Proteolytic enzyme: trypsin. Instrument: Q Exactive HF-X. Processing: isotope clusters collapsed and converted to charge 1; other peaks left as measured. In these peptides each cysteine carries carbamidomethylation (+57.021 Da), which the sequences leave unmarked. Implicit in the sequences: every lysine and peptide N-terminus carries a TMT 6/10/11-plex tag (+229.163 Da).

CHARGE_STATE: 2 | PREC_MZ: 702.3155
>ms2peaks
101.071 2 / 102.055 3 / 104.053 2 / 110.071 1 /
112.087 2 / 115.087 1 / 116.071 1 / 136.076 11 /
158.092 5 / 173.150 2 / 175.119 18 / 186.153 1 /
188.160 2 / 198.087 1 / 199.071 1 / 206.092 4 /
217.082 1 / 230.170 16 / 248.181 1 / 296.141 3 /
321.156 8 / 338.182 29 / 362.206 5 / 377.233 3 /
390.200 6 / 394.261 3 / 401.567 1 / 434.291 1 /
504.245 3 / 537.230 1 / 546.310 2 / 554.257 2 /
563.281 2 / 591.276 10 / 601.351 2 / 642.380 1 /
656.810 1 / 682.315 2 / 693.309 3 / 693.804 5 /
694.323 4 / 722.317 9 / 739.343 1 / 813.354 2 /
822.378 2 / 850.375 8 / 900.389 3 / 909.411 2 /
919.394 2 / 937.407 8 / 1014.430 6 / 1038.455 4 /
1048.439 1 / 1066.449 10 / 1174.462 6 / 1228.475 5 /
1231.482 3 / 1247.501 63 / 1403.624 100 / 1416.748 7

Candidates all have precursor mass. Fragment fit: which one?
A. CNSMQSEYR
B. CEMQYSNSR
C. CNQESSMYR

Option: A; peptide: CNSMQSEYR. The number of matched b and y ions is 14 for A, 3 for B and 7 for C.

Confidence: firm, 99%
Ions assigned:
m/z 101.07: immonium Q
m/z 102.06: immonium E
m/z 104.05: immonium M
m/z 112.09: immonium R-NH3
m/z 136.08: immonium Y
m/z 158.09: y1-NH3
m/z 175.12: y1
m/z 230.17: tag ion
m/z 321.16: y2-NH3
m/z 338.18: y2
m/z 362.21: a1
m/z 390.20: b1
m/z 504.25: b2
m/z 537.23: y4-NH3
m/z 554.26: y4
m/z 563.28: a3
m/z 591.28: b3
m/z 682.32: y5
m/z 693.31: parent-H2O++
m/z 693.80: parent-NH3++
m/z 694.32: a4
m/z 722.32: b4
m/z 813.35: y6
m/z 822.38: a5
m/z 850.38: b5
m/z 900.39: y7
m/z 909.41: a6
m/z 919.39: b6-H2O
m/z 937.41: b6
m/z 1014.43: y8
m/z 1038.46: a7
m/z 1048.44: b7-H2O
m/z 1066.45: b7
m/z 1403.62: parent